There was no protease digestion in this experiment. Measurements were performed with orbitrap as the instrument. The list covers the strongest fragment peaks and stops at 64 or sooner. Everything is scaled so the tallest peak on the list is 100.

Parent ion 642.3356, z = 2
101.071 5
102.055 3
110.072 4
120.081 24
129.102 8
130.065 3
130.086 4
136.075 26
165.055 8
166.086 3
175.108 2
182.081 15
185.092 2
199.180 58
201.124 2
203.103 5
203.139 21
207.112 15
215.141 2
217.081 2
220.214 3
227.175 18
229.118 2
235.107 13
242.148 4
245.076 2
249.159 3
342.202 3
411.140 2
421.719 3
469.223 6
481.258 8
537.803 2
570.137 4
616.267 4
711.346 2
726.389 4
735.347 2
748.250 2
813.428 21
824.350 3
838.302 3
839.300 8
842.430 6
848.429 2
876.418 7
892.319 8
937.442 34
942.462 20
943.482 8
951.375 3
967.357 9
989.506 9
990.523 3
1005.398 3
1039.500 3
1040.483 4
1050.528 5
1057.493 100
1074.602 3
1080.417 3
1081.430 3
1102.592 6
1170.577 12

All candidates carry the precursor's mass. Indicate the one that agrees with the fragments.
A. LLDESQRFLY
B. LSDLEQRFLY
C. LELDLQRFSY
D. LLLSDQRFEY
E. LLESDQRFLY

A; LLDESQRFLY.

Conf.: confident, 99%
Interpreted peaks: 101.07 Imm-Q; 102.06 Imm-E; 120.08 Imm-F; 136.08 Imm-Y; 182.08 y1; 199.18 a2; 201.12 int(LD-CO); 217.08 int(ES); 227.18 b2; 229.12 int(LD); 245.08 int(DE); 342.20 b3; 421.72 b7(2+); 726.39 y5; 813.43 y6; 842.43 b7; 942.46 y7; 989.51 b8; 1039.50 y8-H2O; 1040.48 y8-NH3; 1057.49 y8; 1102.59 b9; 1170.58 y9